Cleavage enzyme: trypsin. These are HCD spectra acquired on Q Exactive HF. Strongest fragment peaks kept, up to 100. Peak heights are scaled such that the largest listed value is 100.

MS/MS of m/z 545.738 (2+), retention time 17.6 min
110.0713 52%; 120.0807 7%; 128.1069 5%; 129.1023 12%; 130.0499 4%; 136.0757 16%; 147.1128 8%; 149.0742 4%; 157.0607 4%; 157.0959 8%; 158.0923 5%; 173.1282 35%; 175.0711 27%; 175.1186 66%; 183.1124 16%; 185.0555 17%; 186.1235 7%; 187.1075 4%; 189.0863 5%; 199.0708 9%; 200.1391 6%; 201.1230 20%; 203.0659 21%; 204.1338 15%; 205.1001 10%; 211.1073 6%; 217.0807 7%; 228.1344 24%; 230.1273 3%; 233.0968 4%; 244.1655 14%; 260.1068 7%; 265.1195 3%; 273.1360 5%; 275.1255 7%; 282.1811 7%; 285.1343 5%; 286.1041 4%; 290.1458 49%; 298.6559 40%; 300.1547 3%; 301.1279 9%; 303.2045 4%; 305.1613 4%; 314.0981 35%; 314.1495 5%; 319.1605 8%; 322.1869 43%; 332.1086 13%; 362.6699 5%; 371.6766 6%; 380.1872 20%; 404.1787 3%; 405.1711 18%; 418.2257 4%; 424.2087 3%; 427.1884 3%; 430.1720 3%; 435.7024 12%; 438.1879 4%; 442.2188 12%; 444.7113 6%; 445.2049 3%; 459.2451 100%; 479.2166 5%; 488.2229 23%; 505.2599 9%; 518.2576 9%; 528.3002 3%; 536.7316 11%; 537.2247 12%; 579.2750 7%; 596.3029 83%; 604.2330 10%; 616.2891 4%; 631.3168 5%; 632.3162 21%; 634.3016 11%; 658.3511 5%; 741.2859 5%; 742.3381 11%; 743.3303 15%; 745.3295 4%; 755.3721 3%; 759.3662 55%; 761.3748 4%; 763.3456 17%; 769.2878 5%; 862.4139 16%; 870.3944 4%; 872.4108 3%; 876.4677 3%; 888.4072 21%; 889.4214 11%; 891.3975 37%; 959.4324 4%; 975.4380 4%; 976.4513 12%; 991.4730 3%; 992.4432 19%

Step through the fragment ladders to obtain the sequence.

Neutral precursor mass: 1089.461 Da, from m/z 545.738 at charge 2+.

y ions in order from the C-terminus, measured from water plus a proton (19.018):
y1 175.1186: +156.1008 = R
y2 322.1869: +147.0683 = F
y3 459.2451: +137.0582 = H
y4 596.3029: +137.0578 = H
y5 759.3662: +163.0633 = Y
y6 888.4072: +129.0410 = E
y7 975.4380: +87.0308 = S
Step from the last y ion to MH+: 115.03 = D

In the b series, reading runs from the N-terminus and begins at a proton (1.007):
b2 203.0659: +202.0586 = possibly A + M, or D + S
b3 332.1086: +129.0427 = E
b(n) 769.2878: +437.1792 = a gap that this step does not resolve
MH+ minus water minus the last b ion: 303.17 = possibly F + R

The peptide in the match is DSEYHHFR, at 1089.463 Da by calculation.

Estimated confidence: almost certain
Peak annotations: 110.0713 is immonium H, 120.0807 is immonium F, 136.0757 is immonium Y, 158.0923 is y1-NH3, 175.0711 is a2, 175.1186 is y1, 185.0555 is b2-H2O, 189.0863 is int SE-CO, 199.0708 is int SE-H2O, 203.0659 is b2, 217.0807 is int SE, 273.1360 is int YH-CO, 275.1255 is int HH, 285.1343 is int HF, 290.1458 is y4-NH3^2+, 298.6559 is y4^2+, 301.1279 is int YH, 305.1613 is y2-NH3, 314.0981 is b3-H2O, 322.1869 is y2, 332.1086 is b3, 371.6766 is y5-NH3^2+, 380.1872 is y5^2+, 430.1720 is int EYH, 435.7024 is y6-H2O^2+, 438.1879 is int YHH, 442.2188 is y3-NH3, 444.7113 is y6^2+, 459.2451 is y3, 479.2166 is y7-H2O^2+, 488.2229 is y7^2+, 536.7316 is prec-H2O^2+, 537.2247 is prec-NH3^2+, 579.2750 is y4-NH3, 596.3029 is y4, 742.3381 is y5-NH3, 759.3662 is y5, 769.2878 is b6, 870.3944 is y6-H2O, 888.4072 is y6, 975.4380 is y7